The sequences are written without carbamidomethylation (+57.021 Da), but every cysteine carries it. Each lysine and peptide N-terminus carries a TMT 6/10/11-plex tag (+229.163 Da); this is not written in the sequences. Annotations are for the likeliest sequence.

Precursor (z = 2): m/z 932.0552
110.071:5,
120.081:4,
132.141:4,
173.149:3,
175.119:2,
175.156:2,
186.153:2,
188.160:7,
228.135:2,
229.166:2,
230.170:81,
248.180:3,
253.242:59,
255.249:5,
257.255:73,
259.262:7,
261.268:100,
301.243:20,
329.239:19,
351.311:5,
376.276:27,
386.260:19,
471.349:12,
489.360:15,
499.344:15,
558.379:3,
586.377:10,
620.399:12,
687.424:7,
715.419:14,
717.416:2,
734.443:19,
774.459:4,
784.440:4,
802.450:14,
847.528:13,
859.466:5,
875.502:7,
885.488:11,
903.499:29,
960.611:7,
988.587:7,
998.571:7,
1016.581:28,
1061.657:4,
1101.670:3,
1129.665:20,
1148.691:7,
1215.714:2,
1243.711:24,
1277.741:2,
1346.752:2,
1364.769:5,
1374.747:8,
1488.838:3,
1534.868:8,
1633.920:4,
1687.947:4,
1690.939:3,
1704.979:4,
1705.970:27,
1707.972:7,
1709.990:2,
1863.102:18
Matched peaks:
  376.276 y1 +K
  489.360 y2 +L
  620.399 y3 +M
  734.443 y4 +N
  847.528 y5 +L
  960.611 y6 +L
  1061.657 y7 +T
  1148.691 y8 +S
  1277.741 y9 +E
  1364.769 y10 +S
  1534.868 y12 +GL
  329.239 b1 +V
  386.260 b2 +G
  499.344 b3 +L
  586.377 b4 +S
  715.419 b5 +E
  802.450 b6 +S
  903.499 b7 +T
  1016.581 b8 +L
  1129.665 b9 +L
  1243.711 b10 +N
  1374.747 b11 +M
  717.416 y4-NH3
  1346.752 y10-H2O
  784.440 b6-H2O
  885.488 b7-H2O
  998.571 b8-H2O
  301.243 a1
  471.349 a3
  558.379 a4
  687.424 a5
  774.459 a6
  875.502 a7
  988.587 a8
  1101.670 a9
  1215.714 a10
  1863.102 precursor
  228.135 int. LN
  230.170 intact tag
Leading candidate: VGLSESTLLNMLK
Confidence: very high, 99%
Lower-ranked matches: n/a
Modifications: only the fixed ones
Precursor error: +0.3 ppm
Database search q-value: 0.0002
Residues whose order the peaks leave open: none

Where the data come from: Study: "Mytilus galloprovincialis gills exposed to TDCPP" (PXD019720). organism=Mytilus galloprovincialis. The sample: run type: fraction series; material: gills; mixed conditions: control, solvent control (acetone) and TDCPP 10 µg/L at 7 and 28 days; extract: high pH reversed-phase peptide fraction; fraction: fraction 7. Proteins were subjected to digestion with trypsin. Instrument used: LTQ Orbitrap Elite.